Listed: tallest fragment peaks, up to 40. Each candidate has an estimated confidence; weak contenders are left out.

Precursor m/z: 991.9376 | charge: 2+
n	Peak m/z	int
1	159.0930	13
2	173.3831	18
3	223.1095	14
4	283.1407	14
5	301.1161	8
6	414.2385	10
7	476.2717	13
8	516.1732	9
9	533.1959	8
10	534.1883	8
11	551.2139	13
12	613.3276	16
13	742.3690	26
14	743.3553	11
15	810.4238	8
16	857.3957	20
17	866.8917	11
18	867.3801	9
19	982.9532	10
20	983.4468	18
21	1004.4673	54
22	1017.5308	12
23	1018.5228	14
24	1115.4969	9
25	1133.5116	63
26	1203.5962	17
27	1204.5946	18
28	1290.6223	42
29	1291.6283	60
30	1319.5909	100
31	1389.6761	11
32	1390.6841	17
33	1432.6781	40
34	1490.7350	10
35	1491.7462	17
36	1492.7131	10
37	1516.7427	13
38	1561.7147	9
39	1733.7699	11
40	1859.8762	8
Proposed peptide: SYGNELWEFDEHGLMR
Estimated confidence: 99%
Formula: C88H123N23O28S
Monoisotopic mass: 1981.8629 Da
Share of listed intensity explained: 54%
Backbone bonds with an ion: 10 of 15
Organism: Ferrimicrobium acidiphilum
Observed mass: 1981.861 Da
Fragment ions: 159.0930 (imm W); 223.1095 (a(2)); 301.1161 (internal GNE); 476.2717 (y(4)); 533.1959 (b(5)-H2O); 534.1883 (b(5)-NH3); 551.2139 (b(5)); 613.3276 (y(5)); 742.3690 (y(6)); 857.3957 (y(7)); 866.8917 (y(14)++); 1004.4673 (y(8)); 1115.4969 (y(9)-H2O); 1133.5116 (y(9)); 1319.5909 (y(10)); 1432.6781 (y(11)); 1561.7147 (y(12))
Looks chimeric with: FGWTTVSGEGSEEEVVLR, 2+, precursor 991.48. Ions: 1017.5308 (y(9)); 1203.5962 (y(11)); 1290.6223 (y(12)); 1490.7350 (y(14))

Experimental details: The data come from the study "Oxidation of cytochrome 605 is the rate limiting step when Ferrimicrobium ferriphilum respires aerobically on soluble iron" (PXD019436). The sample under study is from Ferrimicrobium acidiphilum DSM 19497. The sample: strain: DSM 19497; material: cells. Cleavage enzyme: trypsin. Which instrument and fragmentation? Orbitrap Fusion and HCD.